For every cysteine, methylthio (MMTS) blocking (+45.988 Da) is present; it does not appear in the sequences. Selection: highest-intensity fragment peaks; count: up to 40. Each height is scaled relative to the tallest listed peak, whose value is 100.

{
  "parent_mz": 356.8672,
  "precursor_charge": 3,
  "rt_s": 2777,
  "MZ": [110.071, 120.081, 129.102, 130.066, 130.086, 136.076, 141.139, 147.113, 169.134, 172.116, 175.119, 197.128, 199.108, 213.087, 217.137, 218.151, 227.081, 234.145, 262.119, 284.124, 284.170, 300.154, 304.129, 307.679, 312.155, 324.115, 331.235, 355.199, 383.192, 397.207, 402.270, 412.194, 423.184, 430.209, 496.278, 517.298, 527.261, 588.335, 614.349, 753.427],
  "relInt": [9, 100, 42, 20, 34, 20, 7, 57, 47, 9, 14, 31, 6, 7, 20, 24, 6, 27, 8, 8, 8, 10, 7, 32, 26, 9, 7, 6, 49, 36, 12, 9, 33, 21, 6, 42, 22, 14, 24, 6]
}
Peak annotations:
- y_1, 147.113
- y_2, 284.170
- y_6, 753.427
- y_1-H2O, 129.102
- y_1-NH3, 130.086
- a_2, 217.137
- immonium H, 110.071
Matches:
1) MIADLQLHK [90%]
Chemical formula: C47H81N13O13S; Calculated mass: 1067.5798 Da; Bonds covered: 3 of 8; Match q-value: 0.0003; Residues the ladder does not order: M1-A3, D4-L7

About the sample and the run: This one is from Rattus norvegicus. Conditions of this sample: strain: BXH6 recombinant inbred; material: liver; genotype: Tuft1 nonsense mutant. Protease for the digest: trypsin. Instrument: Orbitrap Exploris 480 (fragmentation by HCD).